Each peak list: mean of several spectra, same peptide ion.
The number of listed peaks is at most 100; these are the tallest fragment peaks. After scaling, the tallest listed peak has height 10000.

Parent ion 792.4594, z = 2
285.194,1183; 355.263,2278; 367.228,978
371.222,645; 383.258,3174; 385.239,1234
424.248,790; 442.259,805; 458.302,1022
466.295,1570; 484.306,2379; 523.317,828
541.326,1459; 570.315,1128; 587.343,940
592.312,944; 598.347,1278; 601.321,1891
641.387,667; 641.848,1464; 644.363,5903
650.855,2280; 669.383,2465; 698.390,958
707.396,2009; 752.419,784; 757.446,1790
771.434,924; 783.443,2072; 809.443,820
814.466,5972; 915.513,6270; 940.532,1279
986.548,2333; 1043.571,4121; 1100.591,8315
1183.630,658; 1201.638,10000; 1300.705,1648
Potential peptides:
- VALVTGGATGIGEAIVR [99%]
PTMs: none
Monoisotopic mass: 1582.9043 Da
Residues whose order the peaks leave open: V1-A2, A14-R17
Fragment ions: 458.302 [y4], 587.343 [y5], 644.363 [y6], 757.446 [y7], 814.466 [y8], 915.513 [y9], 986.548 [y10], 1043.571 [y11], 1100.591 [y12], 1201.638 [y13], 601.321 [y13^2+], 1300.705 [y14], 650.855 [y14^2+], 707.396 [y15^2+], 383.258 [b4], 484.306 [b5], 541.326 [b6], 598.347 [b7], 669.383 [b8], 940.532 [b11], 570.315 [y5-NH3], 1183.630 [y13-H2O], 592.312 [y13-H2O^2+], 641.848 [y14-H2O^2+], 698.390 [y15-H2O^2+], 466.295 [b5-H2O], 523.317 [b6-H2O], 752.419 [b9-H2O], 809.443 [b10-H2O], 355.263 [a4], 641.387 [a8], 783.443 [prec-H2O^2+], 371.222 [internal-LVTG], 385.239 [internal-ALVT]

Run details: Species: Zea mays. Which fragmentation method? CID.